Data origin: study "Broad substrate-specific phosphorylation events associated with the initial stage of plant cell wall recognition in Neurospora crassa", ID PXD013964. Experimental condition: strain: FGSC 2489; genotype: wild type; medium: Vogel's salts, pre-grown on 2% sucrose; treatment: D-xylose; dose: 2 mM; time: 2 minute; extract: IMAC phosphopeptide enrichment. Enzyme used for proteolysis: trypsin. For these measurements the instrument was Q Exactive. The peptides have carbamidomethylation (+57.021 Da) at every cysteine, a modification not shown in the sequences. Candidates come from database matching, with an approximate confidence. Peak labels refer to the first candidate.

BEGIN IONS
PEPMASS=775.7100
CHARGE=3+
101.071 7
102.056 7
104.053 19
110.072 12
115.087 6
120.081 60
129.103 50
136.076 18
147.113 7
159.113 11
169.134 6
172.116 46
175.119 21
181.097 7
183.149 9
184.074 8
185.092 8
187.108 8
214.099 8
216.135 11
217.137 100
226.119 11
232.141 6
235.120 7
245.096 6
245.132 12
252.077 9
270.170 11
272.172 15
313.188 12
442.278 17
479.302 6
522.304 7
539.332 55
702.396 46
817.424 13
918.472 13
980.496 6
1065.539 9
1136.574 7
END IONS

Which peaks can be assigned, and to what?
175.12 y1 +R, 232.14 y2 +G, 442.28 y4 +PL, 539.33 y5 +P, 270.17 y5 2+, 702.40 y6 +Y, 817.42 y7 +D, 918.47 y8 +T, 1065.54 y9 +F, 1136.57 y10 +A, 245.13 b2 +MI, 522.30 y5-NH3, 217.14 a2, 185.09 int. PS, 216.14 int. SK, 245.10 int. PM[+15.9949], 313.19 int. PSK, 102.06 E immonium, 104.05 M immonium, 120.08 F immonium, 136.08 Y immonium

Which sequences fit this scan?
* MIPSKPM[+15.9949]CVEAFTDYPPLGR (probable)